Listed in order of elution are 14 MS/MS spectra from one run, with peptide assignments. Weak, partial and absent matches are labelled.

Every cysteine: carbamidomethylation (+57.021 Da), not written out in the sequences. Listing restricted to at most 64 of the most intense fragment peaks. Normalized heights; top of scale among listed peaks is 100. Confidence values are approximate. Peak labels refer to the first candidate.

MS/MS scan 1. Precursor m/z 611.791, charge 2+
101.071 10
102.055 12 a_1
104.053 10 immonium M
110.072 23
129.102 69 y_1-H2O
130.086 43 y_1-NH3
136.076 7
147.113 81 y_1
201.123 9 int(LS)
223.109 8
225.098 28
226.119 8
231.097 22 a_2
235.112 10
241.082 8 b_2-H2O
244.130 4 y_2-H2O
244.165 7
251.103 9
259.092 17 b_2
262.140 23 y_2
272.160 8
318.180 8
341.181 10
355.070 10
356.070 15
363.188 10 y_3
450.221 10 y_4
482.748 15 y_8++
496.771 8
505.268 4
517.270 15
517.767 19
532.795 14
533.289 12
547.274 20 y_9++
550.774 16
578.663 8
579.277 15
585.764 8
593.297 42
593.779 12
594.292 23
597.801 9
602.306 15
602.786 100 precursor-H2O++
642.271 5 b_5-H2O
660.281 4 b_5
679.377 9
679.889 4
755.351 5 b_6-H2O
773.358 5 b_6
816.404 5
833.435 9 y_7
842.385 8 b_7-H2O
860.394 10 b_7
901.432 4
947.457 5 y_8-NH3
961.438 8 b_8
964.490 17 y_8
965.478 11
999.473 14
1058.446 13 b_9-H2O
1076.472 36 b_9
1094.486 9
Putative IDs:
#1 EEMNRLSTDK	almost certain, 99%
Mods: none
Share of listed intensity explained: 57%
Stretches of unproven order: N4-R5

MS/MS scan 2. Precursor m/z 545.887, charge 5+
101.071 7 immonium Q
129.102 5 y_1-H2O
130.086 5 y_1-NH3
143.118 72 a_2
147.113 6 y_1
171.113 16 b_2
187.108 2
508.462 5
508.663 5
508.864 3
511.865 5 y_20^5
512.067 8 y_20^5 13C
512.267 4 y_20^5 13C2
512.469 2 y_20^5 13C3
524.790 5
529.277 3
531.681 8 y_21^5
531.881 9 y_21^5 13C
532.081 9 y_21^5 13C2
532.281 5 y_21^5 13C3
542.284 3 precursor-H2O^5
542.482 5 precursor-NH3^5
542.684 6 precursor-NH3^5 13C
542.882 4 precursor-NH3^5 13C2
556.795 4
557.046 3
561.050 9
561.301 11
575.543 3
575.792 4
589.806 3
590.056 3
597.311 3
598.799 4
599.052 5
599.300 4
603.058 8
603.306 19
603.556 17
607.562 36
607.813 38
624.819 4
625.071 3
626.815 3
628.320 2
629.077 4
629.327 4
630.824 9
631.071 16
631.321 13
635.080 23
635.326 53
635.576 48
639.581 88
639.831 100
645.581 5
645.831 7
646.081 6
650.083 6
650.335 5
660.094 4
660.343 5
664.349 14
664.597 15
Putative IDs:
#1 AVQADQERERQRRLEVEREAEK	about even, 60%

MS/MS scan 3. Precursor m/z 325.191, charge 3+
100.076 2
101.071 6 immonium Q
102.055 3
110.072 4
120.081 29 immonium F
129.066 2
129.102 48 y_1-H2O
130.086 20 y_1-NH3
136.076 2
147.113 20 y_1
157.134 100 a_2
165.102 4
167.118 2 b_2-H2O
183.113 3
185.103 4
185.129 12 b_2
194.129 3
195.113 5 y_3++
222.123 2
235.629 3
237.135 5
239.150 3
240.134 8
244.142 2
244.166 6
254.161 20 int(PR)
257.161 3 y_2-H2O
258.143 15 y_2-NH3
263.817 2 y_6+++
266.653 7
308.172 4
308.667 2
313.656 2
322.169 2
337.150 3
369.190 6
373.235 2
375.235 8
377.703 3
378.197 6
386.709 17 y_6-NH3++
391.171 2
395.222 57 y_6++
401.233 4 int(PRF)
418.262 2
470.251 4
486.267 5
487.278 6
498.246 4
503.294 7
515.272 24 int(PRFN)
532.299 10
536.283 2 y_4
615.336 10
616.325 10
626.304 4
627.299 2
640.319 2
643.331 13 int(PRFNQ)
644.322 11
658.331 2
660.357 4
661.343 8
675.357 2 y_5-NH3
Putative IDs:
#1 AIPRFNQK	highly likely, 95%
Mods: none
Share of listed intensity explained: 68%
Stretches of unproven order: A1-I2, P3-R4, N6-Q7

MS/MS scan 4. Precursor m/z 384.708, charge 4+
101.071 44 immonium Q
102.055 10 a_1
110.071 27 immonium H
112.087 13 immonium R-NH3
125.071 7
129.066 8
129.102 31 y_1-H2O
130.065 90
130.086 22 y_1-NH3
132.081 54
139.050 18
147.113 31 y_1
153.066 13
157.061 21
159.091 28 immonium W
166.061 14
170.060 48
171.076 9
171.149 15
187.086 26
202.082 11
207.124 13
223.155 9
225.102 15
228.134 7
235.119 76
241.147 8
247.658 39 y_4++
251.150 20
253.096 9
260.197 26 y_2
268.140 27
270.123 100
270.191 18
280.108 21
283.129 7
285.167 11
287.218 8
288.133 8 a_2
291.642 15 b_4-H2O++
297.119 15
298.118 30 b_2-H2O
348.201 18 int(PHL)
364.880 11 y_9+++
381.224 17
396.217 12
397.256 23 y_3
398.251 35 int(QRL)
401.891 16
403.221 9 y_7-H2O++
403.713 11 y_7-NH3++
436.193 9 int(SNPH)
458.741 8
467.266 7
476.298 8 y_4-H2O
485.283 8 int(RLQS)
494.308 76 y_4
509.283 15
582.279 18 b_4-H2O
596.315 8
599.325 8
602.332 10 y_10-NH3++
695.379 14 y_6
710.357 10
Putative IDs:
#1 EWQRLQSNPHLK	almost certain, 99%
Mods: none
Share of listed intensity explained: 42%
Stretches of unproven order: E1-Q3, R4-Q6, S7-N8

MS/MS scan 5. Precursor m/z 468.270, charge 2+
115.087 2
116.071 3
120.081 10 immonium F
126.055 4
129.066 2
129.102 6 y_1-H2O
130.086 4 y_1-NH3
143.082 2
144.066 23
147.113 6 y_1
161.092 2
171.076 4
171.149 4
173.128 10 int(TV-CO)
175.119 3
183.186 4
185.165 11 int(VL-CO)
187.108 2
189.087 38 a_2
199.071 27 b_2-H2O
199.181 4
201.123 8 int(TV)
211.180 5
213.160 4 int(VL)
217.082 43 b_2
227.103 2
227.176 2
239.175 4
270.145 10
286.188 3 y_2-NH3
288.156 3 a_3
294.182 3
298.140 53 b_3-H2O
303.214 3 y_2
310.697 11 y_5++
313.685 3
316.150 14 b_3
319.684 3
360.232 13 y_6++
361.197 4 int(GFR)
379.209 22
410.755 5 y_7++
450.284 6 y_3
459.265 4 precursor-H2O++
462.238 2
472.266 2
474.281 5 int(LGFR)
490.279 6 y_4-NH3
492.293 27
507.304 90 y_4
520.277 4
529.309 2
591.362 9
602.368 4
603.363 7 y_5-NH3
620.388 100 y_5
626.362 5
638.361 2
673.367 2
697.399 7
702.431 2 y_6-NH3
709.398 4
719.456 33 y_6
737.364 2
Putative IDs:
#1 DTVLGFRK	almost certain, 99%
Mods: none
Share of listed intensity explained: 74%
Stretches of unproven order: none

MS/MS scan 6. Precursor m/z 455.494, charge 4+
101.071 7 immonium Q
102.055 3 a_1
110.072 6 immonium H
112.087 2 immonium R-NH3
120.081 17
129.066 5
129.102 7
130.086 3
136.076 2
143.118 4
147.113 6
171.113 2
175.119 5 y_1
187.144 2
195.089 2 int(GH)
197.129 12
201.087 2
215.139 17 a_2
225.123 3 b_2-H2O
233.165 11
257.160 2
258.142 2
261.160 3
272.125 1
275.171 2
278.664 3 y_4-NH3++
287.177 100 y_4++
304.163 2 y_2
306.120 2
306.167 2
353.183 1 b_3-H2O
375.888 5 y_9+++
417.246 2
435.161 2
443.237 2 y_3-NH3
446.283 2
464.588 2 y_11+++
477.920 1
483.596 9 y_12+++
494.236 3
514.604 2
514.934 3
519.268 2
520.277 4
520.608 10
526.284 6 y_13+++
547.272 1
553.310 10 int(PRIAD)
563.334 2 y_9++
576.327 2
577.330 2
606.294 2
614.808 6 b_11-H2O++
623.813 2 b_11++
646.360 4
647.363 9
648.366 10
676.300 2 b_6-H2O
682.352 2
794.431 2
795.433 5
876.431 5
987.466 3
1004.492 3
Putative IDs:
#1 EIQGHEPRIADLRER	almost certain, 99%
Mods: none
Share of listed intensity explained: 54%
Stretches of unproven order: E1-I2, H5-E6, P7-D11, L12-R13

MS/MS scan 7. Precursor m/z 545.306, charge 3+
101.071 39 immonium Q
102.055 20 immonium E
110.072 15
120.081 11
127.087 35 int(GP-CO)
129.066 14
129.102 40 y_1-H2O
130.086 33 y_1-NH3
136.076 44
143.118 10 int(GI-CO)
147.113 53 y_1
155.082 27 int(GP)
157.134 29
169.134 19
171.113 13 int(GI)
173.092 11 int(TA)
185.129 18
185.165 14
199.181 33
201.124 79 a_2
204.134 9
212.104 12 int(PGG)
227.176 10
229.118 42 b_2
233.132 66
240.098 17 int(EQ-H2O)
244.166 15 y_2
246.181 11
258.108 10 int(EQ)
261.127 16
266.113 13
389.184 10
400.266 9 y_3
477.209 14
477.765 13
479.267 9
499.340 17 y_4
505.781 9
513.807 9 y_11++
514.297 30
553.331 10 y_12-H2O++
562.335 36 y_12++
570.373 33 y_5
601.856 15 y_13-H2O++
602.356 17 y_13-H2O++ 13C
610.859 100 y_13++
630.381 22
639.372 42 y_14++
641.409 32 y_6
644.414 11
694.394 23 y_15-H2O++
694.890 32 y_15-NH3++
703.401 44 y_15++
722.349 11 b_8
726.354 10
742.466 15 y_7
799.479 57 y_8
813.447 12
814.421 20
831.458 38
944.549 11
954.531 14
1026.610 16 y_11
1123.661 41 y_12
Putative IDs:
#1 VEQGPPGGIGTAAVRPK	almost certain, 99%
Mods: none
Share of listed intensity explained: 65%
Stretches of unproven order: V1-E2

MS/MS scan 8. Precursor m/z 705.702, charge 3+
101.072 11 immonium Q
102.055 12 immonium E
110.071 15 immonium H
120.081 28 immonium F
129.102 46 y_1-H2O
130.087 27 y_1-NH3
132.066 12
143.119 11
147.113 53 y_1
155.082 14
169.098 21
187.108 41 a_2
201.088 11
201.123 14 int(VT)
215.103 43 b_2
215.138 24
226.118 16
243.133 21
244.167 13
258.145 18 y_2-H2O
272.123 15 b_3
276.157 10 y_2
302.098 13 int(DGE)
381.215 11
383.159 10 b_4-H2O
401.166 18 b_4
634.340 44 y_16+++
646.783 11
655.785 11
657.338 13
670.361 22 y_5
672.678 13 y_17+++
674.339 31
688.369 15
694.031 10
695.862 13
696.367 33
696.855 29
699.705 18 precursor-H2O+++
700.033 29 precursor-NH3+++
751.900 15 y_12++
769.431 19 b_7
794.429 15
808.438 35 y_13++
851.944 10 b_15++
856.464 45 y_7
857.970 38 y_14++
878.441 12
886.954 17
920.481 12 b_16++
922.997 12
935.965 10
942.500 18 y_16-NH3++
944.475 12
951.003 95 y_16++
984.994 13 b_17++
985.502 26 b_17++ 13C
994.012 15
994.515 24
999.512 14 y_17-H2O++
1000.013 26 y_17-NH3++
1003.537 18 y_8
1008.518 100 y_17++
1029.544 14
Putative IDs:
#1 VDGEVLRTNQFSVTRHEK	almost certain, 99%
Mods: none
Share of listed intensity explained: 69%
Stretches of unproven order: T8-Q10, S12-V13, T14-R15

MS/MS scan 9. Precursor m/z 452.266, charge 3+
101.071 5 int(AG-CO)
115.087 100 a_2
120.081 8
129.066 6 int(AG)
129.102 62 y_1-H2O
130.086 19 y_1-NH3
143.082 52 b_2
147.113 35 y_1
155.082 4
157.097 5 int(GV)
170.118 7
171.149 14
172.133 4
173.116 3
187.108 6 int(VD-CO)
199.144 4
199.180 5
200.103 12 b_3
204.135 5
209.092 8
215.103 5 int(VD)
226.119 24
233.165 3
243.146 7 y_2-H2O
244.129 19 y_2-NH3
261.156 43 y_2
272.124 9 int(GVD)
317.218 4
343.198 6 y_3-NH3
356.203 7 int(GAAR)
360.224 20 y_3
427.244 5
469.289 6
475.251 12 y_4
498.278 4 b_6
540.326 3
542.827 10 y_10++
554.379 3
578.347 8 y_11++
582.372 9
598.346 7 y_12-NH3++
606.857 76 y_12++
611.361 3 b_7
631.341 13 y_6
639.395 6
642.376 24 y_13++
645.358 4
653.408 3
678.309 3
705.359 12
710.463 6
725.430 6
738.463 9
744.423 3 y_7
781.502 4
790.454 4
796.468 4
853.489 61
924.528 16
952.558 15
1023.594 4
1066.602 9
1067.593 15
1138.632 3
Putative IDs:
#1 AAGAARIIGVDVNK	almost certain, 99%
Mods: none
Share of listed intensity explained: 66%
Stretches of unproven order: A5-R6, G9-V10

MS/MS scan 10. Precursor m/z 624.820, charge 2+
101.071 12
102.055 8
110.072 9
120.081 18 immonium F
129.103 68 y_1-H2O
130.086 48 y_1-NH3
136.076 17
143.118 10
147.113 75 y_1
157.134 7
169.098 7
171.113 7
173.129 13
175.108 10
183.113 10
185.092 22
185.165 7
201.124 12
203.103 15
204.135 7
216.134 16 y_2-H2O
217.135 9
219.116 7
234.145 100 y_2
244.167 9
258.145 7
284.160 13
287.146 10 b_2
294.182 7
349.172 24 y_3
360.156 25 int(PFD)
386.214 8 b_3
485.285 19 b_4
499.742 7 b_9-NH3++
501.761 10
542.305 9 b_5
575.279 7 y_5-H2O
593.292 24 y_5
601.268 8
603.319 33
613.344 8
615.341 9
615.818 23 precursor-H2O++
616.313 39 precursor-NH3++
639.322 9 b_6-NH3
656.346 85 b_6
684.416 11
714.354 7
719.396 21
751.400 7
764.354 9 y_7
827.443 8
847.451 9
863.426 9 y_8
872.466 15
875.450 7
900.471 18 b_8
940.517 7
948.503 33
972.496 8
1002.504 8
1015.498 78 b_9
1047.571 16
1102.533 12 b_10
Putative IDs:
#1 [+43.0058]-SRVVGNPFDSK	almost certain, 99%
Mods: carbamylation on the N-terminus
Share of listed intensity explained: 62%
Stretches of unproven order: S1-R2, P7-F8

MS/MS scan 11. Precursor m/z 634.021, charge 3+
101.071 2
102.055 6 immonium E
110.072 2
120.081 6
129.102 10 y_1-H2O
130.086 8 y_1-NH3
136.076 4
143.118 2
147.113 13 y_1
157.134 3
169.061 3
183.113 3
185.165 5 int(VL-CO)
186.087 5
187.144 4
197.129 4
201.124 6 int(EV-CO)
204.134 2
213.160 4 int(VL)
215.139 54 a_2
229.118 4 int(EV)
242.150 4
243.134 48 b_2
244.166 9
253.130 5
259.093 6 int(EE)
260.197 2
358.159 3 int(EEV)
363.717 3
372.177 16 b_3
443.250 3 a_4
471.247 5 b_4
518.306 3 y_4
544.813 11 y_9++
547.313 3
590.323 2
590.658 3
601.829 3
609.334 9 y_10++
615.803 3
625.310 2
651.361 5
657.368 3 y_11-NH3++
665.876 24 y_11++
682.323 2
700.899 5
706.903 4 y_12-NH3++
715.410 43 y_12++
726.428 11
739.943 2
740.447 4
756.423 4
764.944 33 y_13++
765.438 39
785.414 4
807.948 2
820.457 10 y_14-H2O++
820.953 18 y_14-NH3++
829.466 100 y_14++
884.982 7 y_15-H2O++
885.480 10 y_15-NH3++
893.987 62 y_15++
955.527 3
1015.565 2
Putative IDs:
#1 IEEVVLEARTIERNTK	almost certain, 99%
Mods: none
Share of listed intensity explained: 76%
Stretches of unproven order: A8-E12, R13-T15

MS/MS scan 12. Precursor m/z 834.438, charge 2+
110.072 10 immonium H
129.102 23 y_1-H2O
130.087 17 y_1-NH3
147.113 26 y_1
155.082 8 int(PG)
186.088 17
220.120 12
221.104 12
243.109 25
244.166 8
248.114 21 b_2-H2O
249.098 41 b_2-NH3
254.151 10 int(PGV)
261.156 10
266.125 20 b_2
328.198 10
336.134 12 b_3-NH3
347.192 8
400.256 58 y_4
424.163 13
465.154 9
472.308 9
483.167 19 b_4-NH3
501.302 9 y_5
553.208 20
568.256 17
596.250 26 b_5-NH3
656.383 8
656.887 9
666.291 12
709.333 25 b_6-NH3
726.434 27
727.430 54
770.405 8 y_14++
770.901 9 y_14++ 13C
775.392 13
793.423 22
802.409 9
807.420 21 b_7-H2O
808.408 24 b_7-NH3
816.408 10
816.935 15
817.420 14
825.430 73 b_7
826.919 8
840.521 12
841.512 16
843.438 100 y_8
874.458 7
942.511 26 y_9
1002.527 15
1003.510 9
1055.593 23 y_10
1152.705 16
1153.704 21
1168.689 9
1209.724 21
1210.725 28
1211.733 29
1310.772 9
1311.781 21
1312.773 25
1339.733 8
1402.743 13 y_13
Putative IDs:
#1 QHSM[+15.9949]ILVPMNTPGVK	almost certain, 99%
Mods: oxidation on M4
Share of listed intensity explained: 50%
Stretches of unproven order: S3-I5, P8-N10, P12-V14

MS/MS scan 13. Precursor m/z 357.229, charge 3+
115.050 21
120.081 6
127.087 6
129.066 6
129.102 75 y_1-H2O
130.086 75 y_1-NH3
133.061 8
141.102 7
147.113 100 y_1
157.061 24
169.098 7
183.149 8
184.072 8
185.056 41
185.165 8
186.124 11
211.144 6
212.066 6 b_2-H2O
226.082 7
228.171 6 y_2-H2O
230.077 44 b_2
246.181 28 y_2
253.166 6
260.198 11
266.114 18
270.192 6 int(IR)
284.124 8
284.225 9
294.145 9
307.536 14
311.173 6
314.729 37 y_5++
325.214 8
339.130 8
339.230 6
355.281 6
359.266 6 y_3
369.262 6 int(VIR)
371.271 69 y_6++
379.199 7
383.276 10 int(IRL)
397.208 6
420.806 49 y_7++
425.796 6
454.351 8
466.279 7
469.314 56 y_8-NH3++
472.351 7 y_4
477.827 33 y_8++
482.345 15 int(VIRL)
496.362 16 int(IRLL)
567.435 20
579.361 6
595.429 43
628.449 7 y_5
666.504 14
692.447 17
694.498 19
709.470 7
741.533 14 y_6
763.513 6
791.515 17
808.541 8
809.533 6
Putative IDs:
#1 N[+0.9840]NVIRLLVK	highly likely, 95%
#2 NN[+0.9840]VIRLLVK	less likely, 5%
Mods: deamidation on N1
Share of listed intensity explained: 58%
Stretches of unproven order: none

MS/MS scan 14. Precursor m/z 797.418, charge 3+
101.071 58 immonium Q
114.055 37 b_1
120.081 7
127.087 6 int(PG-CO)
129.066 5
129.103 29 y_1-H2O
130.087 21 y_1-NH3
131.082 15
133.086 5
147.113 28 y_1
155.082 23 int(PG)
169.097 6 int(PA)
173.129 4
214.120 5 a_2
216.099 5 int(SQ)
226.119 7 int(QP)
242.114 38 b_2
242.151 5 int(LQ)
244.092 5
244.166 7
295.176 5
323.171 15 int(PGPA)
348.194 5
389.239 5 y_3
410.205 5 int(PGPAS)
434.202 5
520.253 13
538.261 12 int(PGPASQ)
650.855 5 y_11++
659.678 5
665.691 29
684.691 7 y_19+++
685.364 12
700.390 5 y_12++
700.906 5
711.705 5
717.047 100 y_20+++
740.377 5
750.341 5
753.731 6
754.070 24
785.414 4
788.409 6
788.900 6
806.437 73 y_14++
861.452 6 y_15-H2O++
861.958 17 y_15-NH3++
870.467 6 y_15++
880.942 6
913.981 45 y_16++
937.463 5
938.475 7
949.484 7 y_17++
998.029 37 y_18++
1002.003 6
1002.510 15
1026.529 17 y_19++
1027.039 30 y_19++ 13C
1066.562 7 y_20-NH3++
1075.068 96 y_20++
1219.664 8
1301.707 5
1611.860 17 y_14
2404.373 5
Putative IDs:
#1 [+42.0106]-AQPGPASQPDVSLQQRVAELEK	almost certain, 99%
Mods: acetylation on the N-terminus
Share of listed intensity explained: 76%
Stretches of unproven order: P9-D10, S12-E19, L20-E21

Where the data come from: The sample material stems from Homo sapiens. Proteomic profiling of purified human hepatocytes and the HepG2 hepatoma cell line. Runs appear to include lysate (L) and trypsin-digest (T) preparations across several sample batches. For digestion, trypsin was used. Fragmentation mode: HCD.